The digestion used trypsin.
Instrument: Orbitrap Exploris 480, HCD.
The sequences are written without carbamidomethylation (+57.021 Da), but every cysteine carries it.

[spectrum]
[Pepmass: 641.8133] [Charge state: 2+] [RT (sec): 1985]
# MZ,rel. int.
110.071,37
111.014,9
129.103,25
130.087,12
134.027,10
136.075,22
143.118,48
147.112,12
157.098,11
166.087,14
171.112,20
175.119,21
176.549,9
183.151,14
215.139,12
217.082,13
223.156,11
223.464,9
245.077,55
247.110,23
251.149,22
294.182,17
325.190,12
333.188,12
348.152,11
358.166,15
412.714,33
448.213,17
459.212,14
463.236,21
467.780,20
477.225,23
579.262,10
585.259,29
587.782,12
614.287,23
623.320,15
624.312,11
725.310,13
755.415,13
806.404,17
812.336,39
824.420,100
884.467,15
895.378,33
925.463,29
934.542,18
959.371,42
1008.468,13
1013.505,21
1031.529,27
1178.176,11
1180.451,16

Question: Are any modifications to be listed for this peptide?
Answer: No reportable modification.

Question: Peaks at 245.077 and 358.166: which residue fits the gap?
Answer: With a residue mass of 113.084, leucine or isoleucine (L/I) matches the gap of 113.089.

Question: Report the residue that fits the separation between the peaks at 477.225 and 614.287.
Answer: Delta = 137.062; match: histidine (H) (residue mass 137.059).

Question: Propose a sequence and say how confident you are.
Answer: DELTPLHCAAR (secure)

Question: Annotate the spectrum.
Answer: 110.071 immonium H; 175.119 y_1; 217.082 a_2; 245.077 b_2; 358.166 b_3; 412.714 y_7(2+); 459.212 b_4; 463.236 y_8(2+); 477.225 y_4; 614.287 y_5; 806.404 b_7; 824.420 y_7; 925.463 y_8
Probably co-isolated: NPIM[+15.9949]SQCFDR/2 at m/z 642.28, with 325.190 b_3; 725.310 y_5; 812.336 y_6; 959.371 y_7